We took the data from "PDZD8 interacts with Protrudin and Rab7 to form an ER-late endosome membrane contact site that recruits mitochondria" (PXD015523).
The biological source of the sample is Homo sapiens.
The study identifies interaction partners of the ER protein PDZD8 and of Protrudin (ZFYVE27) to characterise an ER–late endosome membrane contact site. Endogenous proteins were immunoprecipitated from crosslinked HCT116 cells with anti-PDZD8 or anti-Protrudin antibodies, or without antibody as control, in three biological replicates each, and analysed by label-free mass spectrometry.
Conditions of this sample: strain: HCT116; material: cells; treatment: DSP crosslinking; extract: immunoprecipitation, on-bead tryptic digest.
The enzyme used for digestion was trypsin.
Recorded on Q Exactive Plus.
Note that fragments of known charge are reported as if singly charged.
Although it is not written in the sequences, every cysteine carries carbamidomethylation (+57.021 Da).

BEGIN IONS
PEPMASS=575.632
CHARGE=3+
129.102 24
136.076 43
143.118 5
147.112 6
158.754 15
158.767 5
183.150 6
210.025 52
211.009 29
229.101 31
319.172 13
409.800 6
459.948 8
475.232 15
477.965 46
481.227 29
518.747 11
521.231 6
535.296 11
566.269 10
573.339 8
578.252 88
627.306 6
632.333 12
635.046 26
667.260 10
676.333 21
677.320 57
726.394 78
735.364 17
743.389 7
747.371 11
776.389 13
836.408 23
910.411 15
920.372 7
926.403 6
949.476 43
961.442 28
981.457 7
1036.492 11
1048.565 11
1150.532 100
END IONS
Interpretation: LTGGTKDYIVVGSDSGR (90%)
Mods: none
Chemical formula: C73H121N21O27
Theoretical neutral mass: 1723.8741 Da
Bonds covered: 7 of 16
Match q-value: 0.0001
Species: Homo sapiens
Precursor neutral mass: 1723.874 Da
Order not fixed by the main ion series: L1-Y8, S13-D14, G16-R17
Fragment assignments: 1150.532 y(11)-NH3, 578.252 y(6), 677.320 y(7), 136.076 immonium Y, 836.408 b(8), 776.389 y(8), 319.172 y(3), 747.371 b(15)^2, 1048.565 b(10), 521.231 y(5)